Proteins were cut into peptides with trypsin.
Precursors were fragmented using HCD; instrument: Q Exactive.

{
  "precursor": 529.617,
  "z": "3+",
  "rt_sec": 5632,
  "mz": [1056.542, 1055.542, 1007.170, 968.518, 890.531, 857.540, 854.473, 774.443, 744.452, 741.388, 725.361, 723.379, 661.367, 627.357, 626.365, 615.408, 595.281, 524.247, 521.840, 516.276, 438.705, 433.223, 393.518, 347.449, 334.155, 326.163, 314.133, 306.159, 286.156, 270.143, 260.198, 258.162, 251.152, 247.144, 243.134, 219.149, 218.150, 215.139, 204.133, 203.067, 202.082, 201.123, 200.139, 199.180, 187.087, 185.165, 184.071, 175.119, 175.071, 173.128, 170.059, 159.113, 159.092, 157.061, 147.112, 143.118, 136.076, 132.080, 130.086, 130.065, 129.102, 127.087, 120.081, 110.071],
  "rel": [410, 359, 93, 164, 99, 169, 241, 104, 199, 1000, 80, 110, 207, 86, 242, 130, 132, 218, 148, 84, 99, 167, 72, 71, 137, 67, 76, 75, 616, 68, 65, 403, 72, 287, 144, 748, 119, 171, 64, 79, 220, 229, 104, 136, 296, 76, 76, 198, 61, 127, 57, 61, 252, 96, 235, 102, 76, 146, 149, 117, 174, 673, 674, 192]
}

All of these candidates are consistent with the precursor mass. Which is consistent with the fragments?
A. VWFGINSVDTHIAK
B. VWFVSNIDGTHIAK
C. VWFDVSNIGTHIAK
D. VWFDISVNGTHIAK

Candidate B, VWFVSNIDGTHIAK. A count of matched b and y ions gives 4 for A, 9 for B, 5 for C and 5 for D.

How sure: 99%
Annotation: 147.11 (y1), 218.15 (y2), 626.37 (y6), 741.39 (y7), 854.47 (y8), 968.52 (y9), 1055.54 (y10), 286.16 (b2), 433.22 (b3), 129.10 (y1-H2O), 130.09 (y1-NH3), 200.14 (y2-H2O), 201.12 (y2-NH3), 723.38 (y7-H2O), 258.16 (a2), 184.07 (internal-SN-H2O), 202.08 (internal-SN), 219.15 (internal-FV-CO), 247.14 (internal-FV), 251.15 (internal-HI), 306.16 (internal-WF-CO), 334.16 (internal-WF), 110.07 (immonium H), 120.08 (immonium F), 159.09 (immonium W), 1056.54 (y10 M+1)